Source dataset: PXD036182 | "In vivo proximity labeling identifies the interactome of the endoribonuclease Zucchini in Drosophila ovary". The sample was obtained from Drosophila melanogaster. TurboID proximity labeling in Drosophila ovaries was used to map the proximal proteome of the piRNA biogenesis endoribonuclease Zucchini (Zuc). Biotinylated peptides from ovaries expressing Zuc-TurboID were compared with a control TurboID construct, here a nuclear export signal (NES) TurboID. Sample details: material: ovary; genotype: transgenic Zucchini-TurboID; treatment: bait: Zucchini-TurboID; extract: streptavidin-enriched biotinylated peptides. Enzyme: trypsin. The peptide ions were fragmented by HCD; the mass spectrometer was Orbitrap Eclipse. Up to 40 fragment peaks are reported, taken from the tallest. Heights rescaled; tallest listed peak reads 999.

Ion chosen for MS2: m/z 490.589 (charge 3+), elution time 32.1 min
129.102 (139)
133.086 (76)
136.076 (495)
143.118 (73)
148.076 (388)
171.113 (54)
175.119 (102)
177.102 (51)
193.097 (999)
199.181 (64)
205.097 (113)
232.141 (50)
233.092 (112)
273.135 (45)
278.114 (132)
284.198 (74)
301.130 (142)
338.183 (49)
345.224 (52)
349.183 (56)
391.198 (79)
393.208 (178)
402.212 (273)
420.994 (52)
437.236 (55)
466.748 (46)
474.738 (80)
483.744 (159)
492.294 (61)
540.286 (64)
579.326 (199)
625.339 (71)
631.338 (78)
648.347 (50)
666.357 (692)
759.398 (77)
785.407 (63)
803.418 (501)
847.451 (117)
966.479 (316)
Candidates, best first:
* [Carbamidomethyl]-YGLIYHSSFIGR (85%)
Mods: carbamidomethylation on the N-terminus
Theoretical neutral mass: 1468.7463 Da
Matched intensity: 77%
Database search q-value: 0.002
Protein match: Nucleolar protein 56 (Nop56, Q8IGT5)
Protein positions: 349-360
Protein's organism: Drosophila melanogaster
Observed mass: 1468.745 Da
Fragment matches:
- 136.076: imm Y
- 143.118: int(GL-CO)
- 171.113: int(GL)
- 175.119: y1
- 193.097: a1
- 232.141: y2
- 273.135: int(YH-CO)
- 278.114: b2
- 284.198: int(GLI)
- 301.130: int(YH)
- 345.224: y3
- 391.198: b3
- 393.208: y7-H2O++
- 402.212: y7++
- 474.738: y8-H2O++
- 483.744: y8++
- 492.294: y4
- 540.286: y9++
- 579.326: y5
- 625.339: y11++
- 648.347: y6-H2O
- 666.357: y6
- 785.407: y7-H2O
- 803.418: y7
- 966.479: y8